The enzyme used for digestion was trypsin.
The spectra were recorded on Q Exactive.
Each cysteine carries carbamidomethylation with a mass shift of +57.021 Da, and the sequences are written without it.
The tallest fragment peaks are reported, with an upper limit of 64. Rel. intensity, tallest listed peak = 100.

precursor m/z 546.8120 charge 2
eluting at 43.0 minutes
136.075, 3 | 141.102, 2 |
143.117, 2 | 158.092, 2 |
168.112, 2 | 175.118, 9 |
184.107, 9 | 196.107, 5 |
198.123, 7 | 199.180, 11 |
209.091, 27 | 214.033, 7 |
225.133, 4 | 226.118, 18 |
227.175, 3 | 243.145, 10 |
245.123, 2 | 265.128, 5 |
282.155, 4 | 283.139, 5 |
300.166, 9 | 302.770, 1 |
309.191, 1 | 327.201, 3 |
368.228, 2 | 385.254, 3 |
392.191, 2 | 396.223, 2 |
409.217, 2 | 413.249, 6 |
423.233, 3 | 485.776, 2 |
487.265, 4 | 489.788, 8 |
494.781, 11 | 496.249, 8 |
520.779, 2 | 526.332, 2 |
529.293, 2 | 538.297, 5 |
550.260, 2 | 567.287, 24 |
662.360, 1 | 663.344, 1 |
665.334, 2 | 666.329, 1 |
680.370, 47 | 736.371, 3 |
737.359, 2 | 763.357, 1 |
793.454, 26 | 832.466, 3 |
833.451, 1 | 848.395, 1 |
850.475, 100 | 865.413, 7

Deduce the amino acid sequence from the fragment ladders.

Neutral mass 1091.609 Da (precursor m/z 546.8120, 2+).

Reading the y ions from the C-terminus, with water plus a proton (19.018) as the start:
y1 175.118: +156.100 = R
y3 409.217: +234.099 = a gap consistent with A + Y, or F + S, or H + P
y4 496.249: +87.032 = S
y5 567.287: +71.038 = A
y6 680.370: +113.083 = L/I
y7 793.454: +113.084 = L/I
y8 850.475: +57.021 = G
End of the y ladder to MH+: 242.14 = a gap consistent with E + L/I, or K + N

With a proton (1.007) as the starting point, the b ladder from the N-terminus reads:
b2 243.145: +242.138 = a gap consistent with E + L/I, or K + N
b3 300.166: +57.021 = G
b4 413.249: +113.083 = L/I
b5 526.332: +113.083 = L/I

Putting the steps together: <242.138>GLLAS<234.099>R. This is not a full sequence. L stands for leucine or isoleucine, which have the same mass.

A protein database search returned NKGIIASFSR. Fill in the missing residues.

Gap 242.138 -> NK (242.138)
Gap 234.099 -> FS (234.100)
Calculated mass 1091.609 Da; observed 1091.609 Da.

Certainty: high, 99%
Fragment assignments:
  850.475 y(8)
  680.370 y(6)
  793.454 y(7)
  567.287 y(5)
  226.118 b(2)-NH3
  199.180 internal-II-CO
  243.145 b(2)
  175.118 y(1)
  300.166 b(3)
  496.249 y(4)
  489.788 y(9)^2+
  413.249 b(4)
  283.139 b(3)-NH3
  538.297 prec-NH3^2+
  225.133 b(2)-H2O
  282.155 b(3)-H2O
  385.254 a(4)
  832.466 y(8)-H2O
  227.175 internal-II
  245.123 y(2)-NH3
  158.092 y(1)-NH3
  409.217 y(3)
  392.191 y(3)-NH3
  396.223 b(4)-NH3
  550.260 y(5)-NH3
  526.332 b(5)
  833.451 y(8)-NH3
  663.344 y(6)-NH3
  662.360 y(6)-H2O